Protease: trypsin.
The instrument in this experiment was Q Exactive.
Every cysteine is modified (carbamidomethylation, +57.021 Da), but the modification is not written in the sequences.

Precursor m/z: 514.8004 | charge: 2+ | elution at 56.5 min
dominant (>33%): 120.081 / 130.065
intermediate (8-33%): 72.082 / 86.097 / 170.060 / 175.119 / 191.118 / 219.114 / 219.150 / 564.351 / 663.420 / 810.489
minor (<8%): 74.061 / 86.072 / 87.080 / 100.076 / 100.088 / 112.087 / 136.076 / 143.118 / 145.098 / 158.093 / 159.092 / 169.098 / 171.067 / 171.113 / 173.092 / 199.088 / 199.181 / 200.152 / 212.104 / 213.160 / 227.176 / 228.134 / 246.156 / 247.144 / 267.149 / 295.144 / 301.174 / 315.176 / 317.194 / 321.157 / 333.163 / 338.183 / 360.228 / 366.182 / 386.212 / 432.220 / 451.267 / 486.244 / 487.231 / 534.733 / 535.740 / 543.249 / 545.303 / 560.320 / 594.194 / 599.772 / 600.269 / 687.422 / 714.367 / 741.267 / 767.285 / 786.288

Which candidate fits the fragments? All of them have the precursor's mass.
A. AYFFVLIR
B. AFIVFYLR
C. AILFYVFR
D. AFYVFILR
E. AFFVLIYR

AFFVLIYR, choice E. A count of matched b and y ions gives 1 for A, 4 for B, 1 for C, 3 for D and 8 for E.

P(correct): 99%
Peak assignments: 72.082 immonium V, 86.097 immonium L/I, 112.087 immonium R-NH3, 120.081 immonium F, 136.076 immonium Y, 158.093 y1-NH3, 175.119 y1, 191.118 a2, 199.181 internal LI-CO, 213.160 internal VL, 219.114 b2, 219.150 internal FV-CO, 227.176 internal LI, 247.144 internal FV, 267.149 internal FF-CO, 295.144 internal FF, 321.157 y2-NH3, 338.183 y2, 360.228 internal FVL, 366.182 b3, 451.267 y3, 560.320 b5-H2O, 564.351 y4, 663.420 y5, 810.489 y6